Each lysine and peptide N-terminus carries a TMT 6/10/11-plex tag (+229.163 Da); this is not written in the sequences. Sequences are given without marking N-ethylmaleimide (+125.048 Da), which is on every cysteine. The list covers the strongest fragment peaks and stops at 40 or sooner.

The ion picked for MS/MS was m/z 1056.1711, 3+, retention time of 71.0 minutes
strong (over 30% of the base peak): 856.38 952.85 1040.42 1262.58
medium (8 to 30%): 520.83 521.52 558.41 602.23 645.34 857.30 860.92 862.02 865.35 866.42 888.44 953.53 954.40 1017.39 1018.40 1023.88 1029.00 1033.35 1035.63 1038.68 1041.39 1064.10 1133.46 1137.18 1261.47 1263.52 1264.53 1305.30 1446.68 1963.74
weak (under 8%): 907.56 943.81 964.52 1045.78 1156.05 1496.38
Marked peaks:
mz,ion
520.83,y11^2
558.41,y6
602.23,y12^2
645.34,y7
856.38,y9
857.30,y9 isotope
860.92,y17^2
888.44,b6
943.81,y19-H2O^2
952.85,y19^2
1017.39,y20^2
1040.42,y11
1041.39,y11 isotope
1064.10,b17^2
1133.46,b8
1156.05,b19^2
1261.47,b21^2
1262.58,b9
1263.52,b9 isotope
1305.30,b22^2
1446.68,b11
1963.74,b16
Possible peptides: {"TISIDENMEPSPTGDFYPSPNSPAAGSR": "good, 90%"}
Mods: only the fixed ones; Molecular formula: C133[13C]4H209N34[15N]O49S; Monoisotopic mass: 3165.4764 Da; Precursor error: +4.8 ppm; Bonds covered: 9 of 27; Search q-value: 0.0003; Neutral mass: 3165.491 Da

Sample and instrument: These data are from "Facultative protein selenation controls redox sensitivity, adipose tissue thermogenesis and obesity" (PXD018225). Species sampled: Mus musculus. Proteolytic enzyme: trypsin. The instrument was LTQ Orbitrap Velos, and the fragmentation method was CID. Expect fragment mass errors of up to 0.5 m/z.